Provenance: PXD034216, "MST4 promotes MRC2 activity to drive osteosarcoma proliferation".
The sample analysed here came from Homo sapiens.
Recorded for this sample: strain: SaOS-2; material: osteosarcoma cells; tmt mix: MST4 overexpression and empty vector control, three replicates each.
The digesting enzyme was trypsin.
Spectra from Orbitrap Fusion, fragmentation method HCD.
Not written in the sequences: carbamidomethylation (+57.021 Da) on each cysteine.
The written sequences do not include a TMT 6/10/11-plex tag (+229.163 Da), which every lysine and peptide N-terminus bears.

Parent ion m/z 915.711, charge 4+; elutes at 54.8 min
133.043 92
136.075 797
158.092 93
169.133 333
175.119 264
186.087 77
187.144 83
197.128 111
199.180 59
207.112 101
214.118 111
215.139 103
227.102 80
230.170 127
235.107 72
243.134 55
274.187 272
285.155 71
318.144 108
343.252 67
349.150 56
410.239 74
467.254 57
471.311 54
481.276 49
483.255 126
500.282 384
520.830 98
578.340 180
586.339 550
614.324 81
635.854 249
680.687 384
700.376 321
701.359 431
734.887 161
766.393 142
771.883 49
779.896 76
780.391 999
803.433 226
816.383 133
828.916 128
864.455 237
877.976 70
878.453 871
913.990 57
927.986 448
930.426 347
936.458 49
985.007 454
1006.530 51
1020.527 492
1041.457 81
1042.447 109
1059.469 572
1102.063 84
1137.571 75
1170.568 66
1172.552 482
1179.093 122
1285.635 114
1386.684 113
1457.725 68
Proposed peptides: {"LQDPKDDECPVVNAYATLIENDSNPEVR": 0.99}
Modifications: only the fixed ones; Share of listed intensity explained: 87%; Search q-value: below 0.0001
Assigned peaks:
133.043: Imm-C(cam)
136.075: Imm-Y
158.092: y1-17
169.133: internal-PV-28
175.119: y1
186.087: internal-NA
187.144: internal-TL-28
197.128: internal-PV
207.112: internal-AY-28
214.118: internal-VN
215.139: internal-TL
227.102: internal-PE
230.170: whole tag
235.107: internal-AY
243.134: internal-IE
274.187: y2
285.155: internal-VNA
343.252: b1
349.150: internal-NAY
410.239: internal-PVVN
471.311: b2
481.276: internal-PVVNA
483.255: y4-17
500.282: y4
520.830: b5^2
578.340: b6^2
586.339: b3
614.324: y5
635.854: b7^2
700.376: b8^2
701.359: y6
771.883: b9-17^2
780.391: b9^2
816.383: y7
828.916: b10^2
878.453: b11^2
927.986: b12^2
930.426: y8
985.007: b13^2
1020.527: b14^2
1041.457: y9-18
1042.447: y9-17
1059.469: y9
1102.063: b15^2
1137.571: b16^2
1172.552: y10
1179.093: b17-18^2
1285.635: y11
1386.684: y12
1457.725: y13